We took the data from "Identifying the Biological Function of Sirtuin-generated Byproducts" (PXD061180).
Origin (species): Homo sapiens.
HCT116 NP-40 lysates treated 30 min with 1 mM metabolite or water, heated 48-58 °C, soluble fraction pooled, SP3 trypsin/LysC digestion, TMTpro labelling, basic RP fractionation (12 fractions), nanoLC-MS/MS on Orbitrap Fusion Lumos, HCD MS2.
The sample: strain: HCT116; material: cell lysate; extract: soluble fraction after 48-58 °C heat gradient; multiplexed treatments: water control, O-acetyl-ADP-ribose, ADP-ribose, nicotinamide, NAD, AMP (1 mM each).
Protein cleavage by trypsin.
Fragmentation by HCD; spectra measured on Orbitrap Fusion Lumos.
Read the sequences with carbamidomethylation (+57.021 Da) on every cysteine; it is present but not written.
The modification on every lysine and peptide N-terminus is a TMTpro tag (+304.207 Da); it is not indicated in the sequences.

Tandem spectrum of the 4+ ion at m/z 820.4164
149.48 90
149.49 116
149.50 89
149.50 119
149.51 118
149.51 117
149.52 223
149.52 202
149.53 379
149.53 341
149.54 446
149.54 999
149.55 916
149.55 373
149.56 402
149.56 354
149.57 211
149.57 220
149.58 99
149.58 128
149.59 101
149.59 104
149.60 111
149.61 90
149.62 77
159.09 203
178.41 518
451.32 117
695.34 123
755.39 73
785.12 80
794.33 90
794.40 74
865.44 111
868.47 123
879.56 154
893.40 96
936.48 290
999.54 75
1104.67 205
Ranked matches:
#1 TCEVAAWCPVEDDTHVPQPAFLK 0.90
Modified residues: only the fixed ones
Chemical formula: C134[13C]14H226N32[15N]4O43S2
Theoretical neutral mass: 3277.6397 Da
Precursor mass error: -1.0 ppm
Share of listed intensity explained: 15%
Protein match: P2X purinoceptor 4 (P2RX4, Q99571)
Taxon: Homo sapiens
Measured neutral mass: 3277.636 Da
Order not fixed by the main ion series: T1-E3, W7-V16, P17-Q18, P19-L22
Assignments: y(1) (451.32), y(5) (879.56), y(7) (1104.67), b(3) (695.34), b(4) (794.40), b(5) (865.44), b(6) (936.48), W immonium (159.09)